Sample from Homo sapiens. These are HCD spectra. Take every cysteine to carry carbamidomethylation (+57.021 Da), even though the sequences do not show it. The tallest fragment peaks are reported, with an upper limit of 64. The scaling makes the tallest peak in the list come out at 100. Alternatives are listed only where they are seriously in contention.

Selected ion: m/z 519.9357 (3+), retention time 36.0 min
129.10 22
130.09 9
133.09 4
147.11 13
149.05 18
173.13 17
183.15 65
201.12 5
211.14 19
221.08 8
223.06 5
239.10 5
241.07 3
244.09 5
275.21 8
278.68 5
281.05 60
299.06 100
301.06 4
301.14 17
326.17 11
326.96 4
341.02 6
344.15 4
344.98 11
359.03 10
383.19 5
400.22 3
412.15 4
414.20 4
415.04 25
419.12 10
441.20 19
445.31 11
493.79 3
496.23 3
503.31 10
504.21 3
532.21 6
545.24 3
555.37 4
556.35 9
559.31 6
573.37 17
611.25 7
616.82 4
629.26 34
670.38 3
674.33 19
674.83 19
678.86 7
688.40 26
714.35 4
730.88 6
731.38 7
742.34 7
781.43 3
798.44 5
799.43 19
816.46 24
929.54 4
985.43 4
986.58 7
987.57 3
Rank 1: PIDDMGIQDQGLKK
Probability correct: 99%
Could also be: -
PTMs: none | Calculated mass: 1556.7868 Da | Precursor error: -1.0 ppm | Matched intensity: 54% | Bond coverage: 12 of 13 | Organism: Homo sapiens | Precursor neutral mass: 1556.785 Da
Matched peaks: y1-H2O = 129.10, y1-NH3 = 130.09, y1 = 147.11, a2 = 183.15, b2 = 211.14, internal QD = 244.09, y2 = 275.21, y5-NH3^2 = 278.68, b3 = 326.17, internal IDD = 344.15, y7-NH3^2 = 400.22, internal GIQD = 414.20, internal DDMG = 419.12, b4 = 441.20, y4 = 445.31, y9^2 = 493.79, y5-NH3 = 556.35, y10^2 = 559.31, y5 = 573.37, b6-H2O = 611.25, y11^2 = 616.82, b6 = 629.26, y12^2 = 674.33, y12^2 iso1 = 674.83, y6 = 688.40, a7 = 714.35, y13^2 = 730.88, y13^2 iso1 = 731.38, b7 = 742.34, y7-H2O = 798.44, y7-NH3 = 799.43, y7 = 816.46, y8 = 929.54, b9 = 985.43